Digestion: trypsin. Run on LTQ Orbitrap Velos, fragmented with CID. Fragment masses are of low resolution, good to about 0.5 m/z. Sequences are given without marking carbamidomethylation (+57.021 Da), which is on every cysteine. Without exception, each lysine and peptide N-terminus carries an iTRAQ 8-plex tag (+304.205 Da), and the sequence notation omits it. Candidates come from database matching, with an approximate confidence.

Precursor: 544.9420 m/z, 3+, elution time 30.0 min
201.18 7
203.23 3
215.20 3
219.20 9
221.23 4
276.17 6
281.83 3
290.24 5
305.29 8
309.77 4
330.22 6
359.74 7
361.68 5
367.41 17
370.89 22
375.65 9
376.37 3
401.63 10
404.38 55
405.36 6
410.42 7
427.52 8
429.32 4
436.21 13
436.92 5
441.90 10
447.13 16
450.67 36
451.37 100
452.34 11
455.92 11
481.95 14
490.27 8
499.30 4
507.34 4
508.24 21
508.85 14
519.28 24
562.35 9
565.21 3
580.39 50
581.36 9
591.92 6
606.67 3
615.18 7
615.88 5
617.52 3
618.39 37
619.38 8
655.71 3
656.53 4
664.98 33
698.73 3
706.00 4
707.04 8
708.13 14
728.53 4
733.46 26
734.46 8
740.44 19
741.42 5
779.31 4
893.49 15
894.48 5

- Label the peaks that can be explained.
  451.37 y1
580.39 y2
740.44 y3
370.89 y3++
450.67 y4++
508.24 y5++
404.38 b1
519.28 b2
618.39 b3
733.46 b4
367.41 b4++
893.49 b5
447.13 b5++
591.92 b7++
562.35 y2-H2O
441.90 y4-H2O++
376.37 a1
405.36 b1 M+1
452.34 y1 M+1
581.36 y2 M+1
619.38 b3 M+1
734.46 b4 M+1
741.42 y3 M+1
894.48 b5 M+1

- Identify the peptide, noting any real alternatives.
  VDVDCCEK
Assignment confidence: 0.99
Alternatives: n/a

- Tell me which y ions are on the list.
  y1, y2, y3, y4 and y5.

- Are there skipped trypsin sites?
  None.

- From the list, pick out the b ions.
  b1, b2, b3, b4, b5 and b7.